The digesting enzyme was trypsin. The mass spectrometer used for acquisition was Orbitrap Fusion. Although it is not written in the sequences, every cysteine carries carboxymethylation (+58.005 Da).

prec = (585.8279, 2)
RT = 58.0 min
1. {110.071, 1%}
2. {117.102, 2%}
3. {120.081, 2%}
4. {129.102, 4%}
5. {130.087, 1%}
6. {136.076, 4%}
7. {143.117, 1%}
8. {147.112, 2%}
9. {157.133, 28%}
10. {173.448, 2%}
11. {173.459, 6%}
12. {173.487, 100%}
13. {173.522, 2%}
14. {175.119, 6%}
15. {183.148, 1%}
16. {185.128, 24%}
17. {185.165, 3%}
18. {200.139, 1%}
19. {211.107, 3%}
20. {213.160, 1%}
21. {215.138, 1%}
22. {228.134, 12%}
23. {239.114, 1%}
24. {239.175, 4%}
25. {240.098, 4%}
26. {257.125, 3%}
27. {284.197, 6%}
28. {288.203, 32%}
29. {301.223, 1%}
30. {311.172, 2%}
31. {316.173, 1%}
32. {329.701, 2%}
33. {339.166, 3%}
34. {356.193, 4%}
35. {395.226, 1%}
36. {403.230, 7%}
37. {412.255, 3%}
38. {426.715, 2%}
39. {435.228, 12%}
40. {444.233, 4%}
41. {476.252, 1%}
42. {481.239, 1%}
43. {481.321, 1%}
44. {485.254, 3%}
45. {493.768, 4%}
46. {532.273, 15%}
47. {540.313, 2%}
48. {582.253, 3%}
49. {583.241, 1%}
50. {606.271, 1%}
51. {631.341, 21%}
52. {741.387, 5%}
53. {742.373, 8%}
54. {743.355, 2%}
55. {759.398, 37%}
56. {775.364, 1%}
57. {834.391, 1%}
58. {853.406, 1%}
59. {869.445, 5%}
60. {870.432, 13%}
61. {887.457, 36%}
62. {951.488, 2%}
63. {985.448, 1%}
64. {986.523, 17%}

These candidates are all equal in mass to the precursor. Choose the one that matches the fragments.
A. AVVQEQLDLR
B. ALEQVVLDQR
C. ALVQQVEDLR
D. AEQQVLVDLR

Answer: C, ALVQQVEDLR.

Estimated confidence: 0.99
Matched peaks: {"a2": 157.133, "y1": 175.119, "b2": 185.128, "int. LV-CO": 185.165, "int. VQ-CO": 200.139, "int. LV": 213.160, "int. VQ": 228.134, "int. QQ": 257.125, "b3": 284.197, "y2": 288.203, "y5++": 316.173, "int. VQQ": 356.193, "b4-NH3": 395.226, "y3": 403.230, "b4": 412.255, "y7-H2O++": 435.228, "y7++": 444.233, "y8-NH3++": 485.254, "y8++": 493.768, "y4": 532.273, "b5": 540.313, "y5": 631.341, "y6-H2O": 741.387, "y6-NH3": 742.373, "y6": 759.398, "y7-H2O": 869.445, "y7-NH3": 870.432, "y7": 887.457, "y8": 986.523}